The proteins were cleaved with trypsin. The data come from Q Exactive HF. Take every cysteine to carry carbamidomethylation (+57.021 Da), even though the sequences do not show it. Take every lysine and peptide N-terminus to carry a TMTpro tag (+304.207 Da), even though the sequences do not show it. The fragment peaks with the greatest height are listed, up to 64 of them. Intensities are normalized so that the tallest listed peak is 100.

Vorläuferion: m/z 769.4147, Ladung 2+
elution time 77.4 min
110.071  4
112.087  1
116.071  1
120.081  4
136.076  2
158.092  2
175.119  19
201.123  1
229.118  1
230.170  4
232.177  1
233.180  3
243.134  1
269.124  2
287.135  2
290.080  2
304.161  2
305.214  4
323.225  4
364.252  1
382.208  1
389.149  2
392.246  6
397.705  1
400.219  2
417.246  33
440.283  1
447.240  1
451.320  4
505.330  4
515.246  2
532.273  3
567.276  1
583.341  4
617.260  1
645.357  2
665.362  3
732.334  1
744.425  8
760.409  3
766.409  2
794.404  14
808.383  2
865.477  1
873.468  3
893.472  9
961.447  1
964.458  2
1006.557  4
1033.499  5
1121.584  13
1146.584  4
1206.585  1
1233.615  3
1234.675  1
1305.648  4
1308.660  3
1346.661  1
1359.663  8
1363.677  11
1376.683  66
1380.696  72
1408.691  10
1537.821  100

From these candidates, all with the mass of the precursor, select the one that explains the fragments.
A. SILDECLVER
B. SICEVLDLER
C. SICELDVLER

The answer is SICEVLDLER, option B.

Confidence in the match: 0.99
Matched peaks: prec at 1537.82, y3 at 417.25, y1 at 175.12, b4 at 794.40, b7 at 1121.58, b5 at 893.47, y6 at 744.43, b1 at 392.25, y8 at 1033.50, y9 at 1146.58, b2 at 505.33, tag ion at 305.21, b6 at 1006.56, b3 at 665.36, y4 at 532.27, y7 at 873.47, prec-H2O++ at 760.41, y5 at 645.36, y2-NH3 at 287.14, y1-NH3 at 158.09, a4 at 766.41, y4-NH3 at 515.25, y3-NH3 at 400.22, y2 at 304.16, CEV internal at 389.15, a5 at 865.48, b8 at 1234.68, a1 at 364.25, Imm-R-NH3 at 112.09